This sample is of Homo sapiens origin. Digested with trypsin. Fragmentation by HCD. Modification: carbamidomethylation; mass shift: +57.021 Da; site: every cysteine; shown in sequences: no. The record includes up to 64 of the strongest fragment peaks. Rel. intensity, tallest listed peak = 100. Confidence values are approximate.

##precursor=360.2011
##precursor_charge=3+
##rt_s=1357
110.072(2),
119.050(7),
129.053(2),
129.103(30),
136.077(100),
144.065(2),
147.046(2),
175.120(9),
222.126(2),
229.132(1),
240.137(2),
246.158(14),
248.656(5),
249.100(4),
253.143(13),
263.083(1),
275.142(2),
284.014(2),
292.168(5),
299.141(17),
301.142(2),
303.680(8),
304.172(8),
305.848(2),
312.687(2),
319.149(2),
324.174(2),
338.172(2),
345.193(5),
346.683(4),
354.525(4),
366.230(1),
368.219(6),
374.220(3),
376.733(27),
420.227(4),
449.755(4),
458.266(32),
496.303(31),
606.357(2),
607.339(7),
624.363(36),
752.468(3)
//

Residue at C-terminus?
Residue: arginine (R).

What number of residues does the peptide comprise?
It has 8 residues.

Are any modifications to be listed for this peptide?
None to report.

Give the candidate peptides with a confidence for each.
YYKQHLAR
Certainty: 0.99
Could also be: nothing close

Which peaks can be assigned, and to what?
immonium Y at 136.08; y5 at 624.36; y7++ at 458.27; y4 at 496.30; y6++ at 376.73; a2 at 299.14; y2 at 246.16; y1 at 175.12; y5-NH3++ at 304.17; y5-NH3 at 607.34; y6-NH3++ at 368.22; internal YK at 292.17; y4++ at 248.66; internal YKQ at 420.23; y7-NH3++ at 449.76; prec-NH3+++ at 354.53; immonium H at 110.07; y7+++ at 305.85; y5++ at 312.69; y2-NH3 at 229.13